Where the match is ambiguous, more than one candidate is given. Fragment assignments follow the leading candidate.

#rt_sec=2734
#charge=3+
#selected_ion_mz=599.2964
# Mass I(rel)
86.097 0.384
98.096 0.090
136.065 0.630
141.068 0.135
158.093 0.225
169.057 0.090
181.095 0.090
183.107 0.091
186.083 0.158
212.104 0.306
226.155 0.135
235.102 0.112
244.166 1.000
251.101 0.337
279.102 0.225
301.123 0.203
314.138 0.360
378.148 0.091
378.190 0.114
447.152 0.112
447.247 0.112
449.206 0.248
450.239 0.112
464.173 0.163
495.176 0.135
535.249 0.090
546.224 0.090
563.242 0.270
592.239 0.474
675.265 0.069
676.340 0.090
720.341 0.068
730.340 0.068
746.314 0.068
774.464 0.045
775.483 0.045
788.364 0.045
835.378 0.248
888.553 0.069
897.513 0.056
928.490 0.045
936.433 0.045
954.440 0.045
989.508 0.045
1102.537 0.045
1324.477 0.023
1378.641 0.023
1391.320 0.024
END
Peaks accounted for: 244.166 [y2], 835.378 [y7], 936.433 [y8], 186.083 [b2], 301.123 [b3], 464.173 [b4], 563.242 [b5], 676.340 [b6], 226.155 [y2-H2O], 720.341 [y6-H2O], 1102.537 [y10-H2O], 169.057 [b2-NH3], 447.152 [b4-NH3], 546.224 [b5-NH3], 158.093 [a2], 535.249 [a5], 251.101 [int(DY-CO)], 279.102 [int(DY)], 314.138 [int(PTD)], 449.206 [int(ADYV)], 495.176 [int(TDYD)], 86.097 [imm(L/I)]
Peptide call: NADYVIIATPTDYDPK
Estimated confidence: 0.99
Calculated monoisotopic mass: 1794.8676 Da; Precursor mass error: -0.1 ppm; Explained intensity: 61%; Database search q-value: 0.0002; Measured neutral mass: 1794.867 Da

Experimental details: The peptides result from digestion with trypsin.